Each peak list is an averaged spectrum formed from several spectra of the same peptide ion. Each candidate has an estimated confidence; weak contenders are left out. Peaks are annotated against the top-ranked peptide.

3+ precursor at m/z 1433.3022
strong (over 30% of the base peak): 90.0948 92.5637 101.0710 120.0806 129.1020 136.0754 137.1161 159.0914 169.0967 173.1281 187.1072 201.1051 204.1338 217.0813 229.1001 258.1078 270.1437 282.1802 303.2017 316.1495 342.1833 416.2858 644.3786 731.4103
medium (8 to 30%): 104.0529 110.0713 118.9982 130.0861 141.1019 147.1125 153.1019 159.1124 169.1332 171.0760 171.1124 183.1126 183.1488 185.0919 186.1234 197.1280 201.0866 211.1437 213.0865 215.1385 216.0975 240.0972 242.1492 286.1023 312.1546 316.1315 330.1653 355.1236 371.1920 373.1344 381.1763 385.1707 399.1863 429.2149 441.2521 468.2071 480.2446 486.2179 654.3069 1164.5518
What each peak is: 147.1125 y1 +K; 204.1338 y2 +G; 303.2017 y3 +V; 416.2858 y4 +I; 644.3786 y6 +PM; 731.4103 y7 +S; 1164.5518 y11; 187.1072 b2 +VS; 129.1020 y1-18; 130.0861 y1-17; 186.1234 y2-18; 169.0967 b2-18; 282.1802 b3-18; 159.1124 a2; 312.1546 internal IDT-18; 316.1315 internal SPM; 316.1495 internal SID; 330.1653 internal IDT; 342.1833 internal PMI; 429.2149 internal SPMI; 441.2521 internal PMIV; 101.0710 immonium Q; 104.0529 immonium M; 120.0806 immonium F; 136.0754 immonium Y
Matches: {"VSIDTSSLQYENDDLMRPDFN(+0.98)N(+0.98)DDYAIAC(+57.02)CVSPMIVGK": "very low, 20%", "VSIDTSSLQYEN(+0.98)DDLMRPDFN(+0.98)NDDYAIAC(+57.02)CVSPMIVGK": "very low, 20%", "VSIDTSSLQYEN(+0.98)DDLMRPDFNN(+0.98)DDYAIAC(+57.02)CVSPMIVGK": "very low, 20%", "another sequence or form": "low, 40%"}

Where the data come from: The sample originates from Escherichia coli. Fragmentation was carried out by HCD.